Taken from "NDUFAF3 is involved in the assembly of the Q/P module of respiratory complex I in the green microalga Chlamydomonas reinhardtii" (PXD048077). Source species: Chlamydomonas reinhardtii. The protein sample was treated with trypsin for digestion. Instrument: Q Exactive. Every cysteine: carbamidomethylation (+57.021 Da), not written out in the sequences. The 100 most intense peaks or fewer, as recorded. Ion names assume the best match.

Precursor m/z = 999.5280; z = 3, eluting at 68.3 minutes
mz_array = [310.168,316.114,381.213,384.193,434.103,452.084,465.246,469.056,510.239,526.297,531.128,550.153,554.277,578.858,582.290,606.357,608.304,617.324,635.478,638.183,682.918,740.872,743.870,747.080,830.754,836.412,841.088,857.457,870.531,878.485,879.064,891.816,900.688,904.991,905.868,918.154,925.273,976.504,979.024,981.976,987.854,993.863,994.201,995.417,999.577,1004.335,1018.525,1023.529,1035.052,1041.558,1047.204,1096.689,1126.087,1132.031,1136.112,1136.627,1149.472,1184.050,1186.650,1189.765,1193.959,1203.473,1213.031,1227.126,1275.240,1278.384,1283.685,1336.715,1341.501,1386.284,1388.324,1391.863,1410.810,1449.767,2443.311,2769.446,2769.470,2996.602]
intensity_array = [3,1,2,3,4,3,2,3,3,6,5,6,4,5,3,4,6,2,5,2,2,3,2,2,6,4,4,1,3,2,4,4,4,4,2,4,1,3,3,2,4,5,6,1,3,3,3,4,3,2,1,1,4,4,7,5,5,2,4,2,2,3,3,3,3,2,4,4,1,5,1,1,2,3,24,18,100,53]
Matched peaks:
870.531	y8+
904.991	y17++
1136.112	y21++
1186.650	y22++ +T
2443.311	y23+ +A
1336.715	y26++ +ASA
2769.470	y27+ +P
1041.558	b11+
465.246	b5-H2O+
608.304	b7-NH3+
993.863	prec-NH3+++
2996.602	prec+
994.201	prec-NH3+++ 13C
Peptide candidates:
* VQPASAATTTLFGNVEQAPKDPILGITEK [0.90]
Modified residues: none | Calculated monoisotopic mass: 2995.5866 Da | Error: -8.2 ppm | Bond coverage: 8 of 28 | Protein match: Aspartate aminotransferase (CHLRE_06g257950v5, A0A2K3DMH6)